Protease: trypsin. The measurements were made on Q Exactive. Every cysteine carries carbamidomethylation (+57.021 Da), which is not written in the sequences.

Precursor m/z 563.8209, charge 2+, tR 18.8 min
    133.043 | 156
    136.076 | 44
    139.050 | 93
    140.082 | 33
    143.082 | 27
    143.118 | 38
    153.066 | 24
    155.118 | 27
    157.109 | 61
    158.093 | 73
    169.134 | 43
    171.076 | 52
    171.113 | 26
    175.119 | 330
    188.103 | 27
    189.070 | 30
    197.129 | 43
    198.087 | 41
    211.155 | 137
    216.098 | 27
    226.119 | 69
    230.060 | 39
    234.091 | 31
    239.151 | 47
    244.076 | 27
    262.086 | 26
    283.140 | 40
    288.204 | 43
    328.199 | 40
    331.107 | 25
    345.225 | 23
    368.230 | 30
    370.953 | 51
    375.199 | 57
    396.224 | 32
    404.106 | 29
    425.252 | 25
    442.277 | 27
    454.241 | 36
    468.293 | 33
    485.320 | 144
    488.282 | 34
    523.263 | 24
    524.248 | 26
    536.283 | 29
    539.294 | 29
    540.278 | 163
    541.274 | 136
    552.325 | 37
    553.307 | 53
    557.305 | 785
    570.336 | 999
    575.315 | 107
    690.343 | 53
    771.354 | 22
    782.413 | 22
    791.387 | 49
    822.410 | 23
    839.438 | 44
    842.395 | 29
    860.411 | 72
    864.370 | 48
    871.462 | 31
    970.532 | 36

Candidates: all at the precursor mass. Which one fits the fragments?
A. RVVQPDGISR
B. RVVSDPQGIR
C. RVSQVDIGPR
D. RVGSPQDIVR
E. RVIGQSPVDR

RVVSDPQGIR (B). b and y ions matched to peaks: 3 for A, 10 for B, 6 for C, 3 for D and 3 for E.

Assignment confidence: 0.99
Peak assignments:
143.118	int(GI-CO)
157.109	y1-H2O
158.093	y1-NH3
171.113	int(GI)
175.119	y1
226.119	int(PQ)
239.151	b2-NH3
283.140	int(PQG)
288.204	y2
328.199	y3-NH3
345.225	y3
396.224	int(PQGI)
425.252	b4-NH3
442.277	b4
539.294	b5-H2O
540.278	b5-NH3
553.307	y5-NH3
557.305	b5
570.336	y5
782.413	b7
822.410	b8-NH3
839.438	b8
871.462	y8
970.532	y9